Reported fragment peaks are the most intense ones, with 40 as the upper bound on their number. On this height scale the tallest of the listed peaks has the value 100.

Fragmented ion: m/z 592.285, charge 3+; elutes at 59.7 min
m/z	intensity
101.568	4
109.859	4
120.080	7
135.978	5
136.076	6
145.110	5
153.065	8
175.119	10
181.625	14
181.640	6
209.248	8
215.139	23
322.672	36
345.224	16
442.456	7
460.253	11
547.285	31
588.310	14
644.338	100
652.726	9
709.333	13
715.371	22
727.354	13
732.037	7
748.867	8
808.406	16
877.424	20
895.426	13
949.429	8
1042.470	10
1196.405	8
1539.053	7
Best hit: ELFEHAVSM(+15.99)APSDAVR (99%)
Modified residues: oxidation on M9
Matched intensity: 66%
Cleavages seen: 6 of 15
Identified fragments: y_1 = 175.12; y_3 = 345.22; y_4 = 460.25; y_5 = 547.29; y_6 = 644.34; y_6^2+ = 322.67; y_7 = 715.37; b_6-H2O = 709.33; b_7-H2O = 808.41; b_8-H2O = 895.43; b_9-H2O = 1042.47; a_2 = 215.14; immonium F = 120.08

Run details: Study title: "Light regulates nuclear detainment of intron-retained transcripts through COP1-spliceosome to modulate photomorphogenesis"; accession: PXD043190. The sample was taken from Arabidopsis thaliana. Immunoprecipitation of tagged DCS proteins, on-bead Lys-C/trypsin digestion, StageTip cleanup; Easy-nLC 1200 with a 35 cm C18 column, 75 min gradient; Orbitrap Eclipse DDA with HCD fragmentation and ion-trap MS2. Recorded for this sample: genotype: DCS1 overexpression (YFP tag); treatment: immunoprecipitation bait DCS1 (YFP tag). Protease for the digest: trypsin. Ions fragmented via HCD.